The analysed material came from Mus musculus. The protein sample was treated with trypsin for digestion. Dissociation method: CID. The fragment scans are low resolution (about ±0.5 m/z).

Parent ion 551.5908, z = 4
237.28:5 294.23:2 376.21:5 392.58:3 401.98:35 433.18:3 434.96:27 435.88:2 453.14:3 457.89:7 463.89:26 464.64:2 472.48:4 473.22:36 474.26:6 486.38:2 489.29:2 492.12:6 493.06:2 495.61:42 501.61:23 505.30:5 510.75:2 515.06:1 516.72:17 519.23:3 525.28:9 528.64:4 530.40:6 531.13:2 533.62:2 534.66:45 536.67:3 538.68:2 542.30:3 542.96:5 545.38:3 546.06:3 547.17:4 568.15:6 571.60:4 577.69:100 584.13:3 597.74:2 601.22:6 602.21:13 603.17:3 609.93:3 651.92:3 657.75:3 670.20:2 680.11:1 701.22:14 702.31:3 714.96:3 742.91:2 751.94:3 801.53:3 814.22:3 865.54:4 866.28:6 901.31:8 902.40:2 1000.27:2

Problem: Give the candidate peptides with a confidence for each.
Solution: {"(tmt)-K(tmt)PLPDH(cam)VSIVEPK(tmt)": "good"}

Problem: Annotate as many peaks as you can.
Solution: 376.21 (y1), 473.22 (y2), 602.21 (y3), 701.22 (y4), 901.31 (y6), 597.74 (y8^2), 401.98 (b6^3), 651.92 (b7^2), 434.96 (b7^3), 801.53 (b10^2), 534.66 (b10^3), 577.69 (b11^3), 474.26 (y2 isotope), 603.17 (y3 isotope), 702.31 (y4 isotope), 902.40 (y6 isotope)

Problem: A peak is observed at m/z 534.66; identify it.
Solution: The ion b10^3 gives the peak at m/z 534.66; it corresponds to the first 10 residues (KPLPDHVSIV), charge 3+.